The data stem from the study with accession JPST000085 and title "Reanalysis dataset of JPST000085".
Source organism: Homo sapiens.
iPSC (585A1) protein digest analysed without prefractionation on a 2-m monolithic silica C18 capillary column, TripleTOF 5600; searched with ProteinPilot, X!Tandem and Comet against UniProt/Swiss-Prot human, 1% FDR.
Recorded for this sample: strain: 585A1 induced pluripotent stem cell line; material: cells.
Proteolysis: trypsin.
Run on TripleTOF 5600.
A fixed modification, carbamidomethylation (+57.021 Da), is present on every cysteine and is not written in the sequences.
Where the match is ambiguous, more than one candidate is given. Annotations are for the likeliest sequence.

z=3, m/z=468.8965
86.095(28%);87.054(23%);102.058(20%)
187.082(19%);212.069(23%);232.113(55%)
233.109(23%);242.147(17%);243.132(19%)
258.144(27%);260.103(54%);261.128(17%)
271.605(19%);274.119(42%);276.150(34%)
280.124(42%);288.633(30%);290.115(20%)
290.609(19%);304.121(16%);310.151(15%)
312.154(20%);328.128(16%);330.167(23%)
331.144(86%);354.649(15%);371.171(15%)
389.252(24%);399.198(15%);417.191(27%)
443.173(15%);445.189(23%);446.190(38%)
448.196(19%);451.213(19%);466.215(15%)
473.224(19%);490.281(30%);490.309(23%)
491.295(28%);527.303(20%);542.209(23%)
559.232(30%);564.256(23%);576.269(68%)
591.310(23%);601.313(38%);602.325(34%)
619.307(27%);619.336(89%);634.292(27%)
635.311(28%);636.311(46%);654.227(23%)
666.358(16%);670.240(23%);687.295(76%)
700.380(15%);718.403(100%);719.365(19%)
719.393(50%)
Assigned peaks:
* 718.403 = y6
* 619.336 = y5
* 331.144 = b3
* 687.295 = b6
* 232.113 = a2
* 260.103 = b2
* 601.313 = y5-H2O
* 276.150 = y2
* 490.281 = y4
* 559.232 = b5
* 86.095 = Imm-L/I
* 417.191 = a4
* 258.144 = y2-H2O
* 330.167 = int VET
* 445.189 = b4
* 542.209 = b5-NH3
* 473.224 = int ETLE
* 399.198 = int VANN
* 700.380 = y6-H2O
Hits:
  CVANNQVETLEK (99%)
Formula: C57H97N17O22S | Share of listed intensity explained: 43% | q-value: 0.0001 | Protein match: Leucine-rich PPR motif-containing protein, mitochondrial (LRPPRC, P42704) | Protein's organism: Homo sapiens | Neutral mass: 1403.668 Da